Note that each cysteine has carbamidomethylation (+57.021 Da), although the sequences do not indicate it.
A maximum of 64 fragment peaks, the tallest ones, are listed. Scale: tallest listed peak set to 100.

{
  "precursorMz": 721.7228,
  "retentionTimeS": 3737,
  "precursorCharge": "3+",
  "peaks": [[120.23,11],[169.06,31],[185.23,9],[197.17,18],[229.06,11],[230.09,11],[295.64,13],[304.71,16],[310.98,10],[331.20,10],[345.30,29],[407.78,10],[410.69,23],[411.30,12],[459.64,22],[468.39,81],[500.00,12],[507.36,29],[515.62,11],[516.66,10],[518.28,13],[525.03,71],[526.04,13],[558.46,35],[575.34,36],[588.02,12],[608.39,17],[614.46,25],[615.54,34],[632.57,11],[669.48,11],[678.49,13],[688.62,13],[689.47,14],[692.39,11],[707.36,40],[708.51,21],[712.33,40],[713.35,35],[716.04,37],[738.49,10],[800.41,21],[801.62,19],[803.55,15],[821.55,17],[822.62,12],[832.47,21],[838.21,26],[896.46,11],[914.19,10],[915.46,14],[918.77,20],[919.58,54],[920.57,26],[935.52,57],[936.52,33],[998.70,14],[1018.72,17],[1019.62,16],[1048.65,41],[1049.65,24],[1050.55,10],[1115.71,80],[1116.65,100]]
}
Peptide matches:
1. HGVNVTVNNLPVSGSIGETLR (99%)
Modified residues: none
Elemental formula: C92H155N29O31
Monoisotopic mass: 2162.1444 Da
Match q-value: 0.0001
Observed mass: 2162.147 Da
Order taken from the database: H1-V5, G14-S15, E18-R21
Identified fragments:
ion	m/z
b6++	304.71
b8++	411.30
b9++	468.39
b5	507.36
y4	518.28
b10++	525.03
y11++	558.46
y5	575.34
b6	608.39
y6	688.62
b7-H2O	689.47
b7	707.36
b7 M+1	708.51
parent-H2O+++	716.04
b15++	738.49
b8-H2O	803.55
b8	821.55
y8	832.47
y9	919.58
y9 M+1	920.57
b9	935.52
b9 M+1	936.52
y10	1018.72
b10	1048.65
b10 M+1	1049.65
y11	1115.71

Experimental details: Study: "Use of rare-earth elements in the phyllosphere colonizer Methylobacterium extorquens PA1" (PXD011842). Organism(s): Methylorubrum extorquens PA1. Sample details: strain: PA1; material: bacterial cells; setting: in planta (Arabidopsis thaliana phyllosphere). The protease used was trypsin. Note that the data were acquired on Orbitrap Fusion with HCD fragmentation. Fragment tolerance: 0.5 m/z.